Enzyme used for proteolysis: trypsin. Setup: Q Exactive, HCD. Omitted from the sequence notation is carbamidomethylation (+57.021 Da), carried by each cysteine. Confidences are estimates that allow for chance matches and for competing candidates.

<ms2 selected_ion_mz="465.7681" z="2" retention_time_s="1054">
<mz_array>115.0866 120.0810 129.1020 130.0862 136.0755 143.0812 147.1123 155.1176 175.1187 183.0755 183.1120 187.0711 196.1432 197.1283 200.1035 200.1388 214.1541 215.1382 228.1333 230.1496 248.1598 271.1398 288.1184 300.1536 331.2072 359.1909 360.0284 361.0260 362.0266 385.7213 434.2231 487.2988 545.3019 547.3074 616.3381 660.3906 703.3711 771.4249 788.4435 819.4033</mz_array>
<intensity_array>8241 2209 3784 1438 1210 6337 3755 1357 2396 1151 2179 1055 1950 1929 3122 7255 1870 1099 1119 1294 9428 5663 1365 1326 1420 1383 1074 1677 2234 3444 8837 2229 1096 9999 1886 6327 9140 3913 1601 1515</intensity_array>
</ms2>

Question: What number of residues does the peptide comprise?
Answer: A total of 9 residues.

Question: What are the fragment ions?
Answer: y5+ at 547.3074; y2+ at 248.1598; y4+ at 434.2231; a2+ at 115.0866; b2+ at 143.0812; y6+ at 660.3906; b3+ at 271.1398; y7-NH3+ at 771.4249; y1-H2O+ at 129.1020; y1+ at 147.1123; y7-H2O++ at 385.7213; int. AQ at 200.1035; y7+ at 788.4435; y1-NH3+ at 130.0862; y3-H2O+ at 359.1909; int. GET at 288.1184; int. LGE at 300.1536; y2-H2O+ at 230.1496; int. GE at 187.0711

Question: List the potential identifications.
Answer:
  AAQILGETK | confident

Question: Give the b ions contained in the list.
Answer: b2 and b3.

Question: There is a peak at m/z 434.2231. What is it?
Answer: The ion at m/z 434.2231 is y4+, corresponding to the last 4 residues (GETK), charge 1+.